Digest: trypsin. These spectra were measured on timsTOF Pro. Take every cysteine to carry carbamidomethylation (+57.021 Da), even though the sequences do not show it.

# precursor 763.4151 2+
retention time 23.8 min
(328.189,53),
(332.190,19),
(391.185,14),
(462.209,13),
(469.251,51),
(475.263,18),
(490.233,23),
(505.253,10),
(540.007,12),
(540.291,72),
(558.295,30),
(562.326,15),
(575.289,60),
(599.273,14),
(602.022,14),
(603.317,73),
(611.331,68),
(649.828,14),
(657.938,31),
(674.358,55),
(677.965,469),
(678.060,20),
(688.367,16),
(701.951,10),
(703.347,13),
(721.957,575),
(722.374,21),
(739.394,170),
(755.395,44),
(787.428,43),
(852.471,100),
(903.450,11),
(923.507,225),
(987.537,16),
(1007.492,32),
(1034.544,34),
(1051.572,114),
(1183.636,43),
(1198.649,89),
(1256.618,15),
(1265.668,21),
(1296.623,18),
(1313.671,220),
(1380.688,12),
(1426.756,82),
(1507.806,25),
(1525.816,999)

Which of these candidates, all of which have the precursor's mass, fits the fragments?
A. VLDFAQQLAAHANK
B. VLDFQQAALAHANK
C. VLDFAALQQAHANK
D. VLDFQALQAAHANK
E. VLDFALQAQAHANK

(D)
Matching b and y ions: 13 for A, 12 for B, 10 for C, 17 for D and 12 for E.

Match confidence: secure
Fragment matches: 332.190: y3; 469.251: y4; 540.291: y5; 611.331: y6; 739.394: y7; 852.471: y8; 923.507: y9; 1051.572: y10; 1198.649: y11; 1313.671: y12; 1426.756: y13; 328.189: b3; 475.263: b4; 603.317: b5; 674.358: b6; 787.428: b7; 1265.668: b12; 722.374: y7-NH3; 1034.544: y10-NH3; 1296.623: y12-NH3; 1525.816: prec